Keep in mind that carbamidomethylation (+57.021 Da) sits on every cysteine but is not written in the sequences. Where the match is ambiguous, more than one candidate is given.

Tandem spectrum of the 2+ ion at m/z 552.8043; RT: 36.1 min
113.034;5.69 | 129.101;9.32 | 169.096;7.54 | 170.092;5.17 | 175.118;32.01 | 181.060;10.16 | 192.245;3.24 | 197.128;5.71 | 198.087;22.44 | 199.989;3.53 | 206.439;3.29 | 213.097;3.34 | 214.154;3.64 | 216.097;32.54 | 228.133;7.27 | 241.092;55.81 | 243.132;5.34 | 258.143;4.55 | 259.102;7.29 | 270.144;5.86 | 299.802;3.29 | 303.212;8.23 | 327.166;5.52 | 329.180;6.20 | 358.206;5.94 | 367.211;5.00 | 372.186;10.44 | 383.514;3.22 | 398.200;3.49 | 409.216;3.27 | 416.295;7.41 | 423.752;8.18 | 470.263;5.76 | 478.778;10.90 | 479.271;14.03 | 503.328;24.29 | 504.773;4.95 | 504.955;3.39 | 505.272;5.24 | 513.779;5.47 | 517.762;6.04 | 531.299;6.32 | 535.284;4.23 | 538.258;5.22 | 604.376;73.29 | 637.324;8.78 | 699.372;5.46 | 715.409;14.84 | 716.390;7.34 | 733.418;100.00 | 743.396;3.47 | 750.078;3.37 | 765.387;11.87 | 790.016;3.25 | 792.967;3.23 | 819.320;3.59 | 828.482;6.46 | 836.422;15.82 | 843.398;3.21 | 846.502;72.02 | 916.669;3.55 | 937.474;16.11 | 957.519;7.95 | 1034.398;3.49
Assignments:
175.118,y1+
303.212,y2+
416.295,y3+
503.328,y4+
604.376,y5+
733.418,y6+
367.211,y6++
846.502,y7+
423.752,y7++
259.102,b2+
372.186,b3+
715.409,y6-H2O+
716.390,y6-NH3+
358.206,y6-H2O++
828.482,y7-H2O+
957.519,y8-NH3+
478.778,y8-H2O++
479.271,y8-NH3++
241.092,b2-H2O+
243.132,int LE
Proposed peptide: [Carbamyl]-SQLETSLKR (99%)
Calculated monoisotopic mass: 1103.5935 Da; Error: +0.5 ppm; Neutral mass: 1103.594 Da; Order taken from the database: S1-Q2

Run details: Species sampled: Homo sapiens. Experimental condition: clinical group: histologically normal; time: adult; material: spinal cord; extract: basic reversed-phase peptide fractionation; method: basic reversed-phase fractionation, LTQ Orbitrap Elite; fraction: 23. Enzyme used for proteolysis: trypsin. For these spectra the fragmentation method was HCD.